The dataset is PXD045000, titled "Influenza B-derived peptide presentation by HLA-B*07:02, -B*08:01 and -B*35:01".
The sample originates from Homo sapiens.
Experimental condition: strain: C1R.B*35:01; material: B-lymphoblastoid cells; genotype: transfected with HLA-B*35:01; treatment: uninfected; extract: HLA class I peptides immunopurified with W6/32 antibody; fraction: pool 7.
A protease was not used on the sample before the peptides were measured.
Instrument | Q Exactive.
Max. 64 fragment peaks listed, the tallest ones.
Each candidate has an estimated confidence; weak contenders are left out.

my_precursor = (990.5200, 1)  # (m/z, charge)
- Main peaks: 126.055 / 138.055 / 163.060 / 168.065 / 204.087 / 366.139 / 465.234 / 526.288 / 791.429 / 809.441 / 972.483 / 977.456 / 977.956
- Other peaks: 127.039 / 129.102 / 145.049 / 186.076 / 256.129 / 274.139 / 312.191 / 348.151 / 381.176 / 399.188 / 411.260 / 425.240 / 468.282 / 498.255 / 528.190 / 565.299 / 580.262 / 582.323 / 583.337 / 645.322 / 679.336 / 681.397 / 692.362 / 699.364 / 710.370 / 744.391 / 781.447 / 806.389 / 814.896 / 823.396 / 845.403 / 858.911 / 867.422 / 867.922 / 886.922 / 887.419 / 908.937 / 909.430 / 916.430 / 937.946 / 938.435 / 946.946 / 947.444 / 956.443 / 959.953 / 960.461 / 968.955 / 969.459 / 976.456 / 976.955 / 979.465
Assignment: TPLVDPSVY
Reliability: 99%
Could also be: n/a
Modified residues: none
Elemental formula: C46H71N9O15
Error: +5.8 ppm
Matched intensity: 28%
Bonds covered: 5 of 8
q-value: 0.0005
From protein: Far upstream element-binding protein 3 (FUBP3, Q96I24)
Residues: 43-51
Taxon: Homo sapiens
Precursor neutral mass: 989.513 Da
Order not shown by the fragments: T1-L3, P6-S7
Matched peaks:
312.191 b3
399.188 internal-VDPS
411.260 b4
425.240 internal-PLVD
465.234 y4
526.288 b5
580.262 y5
679.336 y6
692.362 b7-H2O
710.370 b7
781.447 a8
791.429 b8-H2O
809.441 b8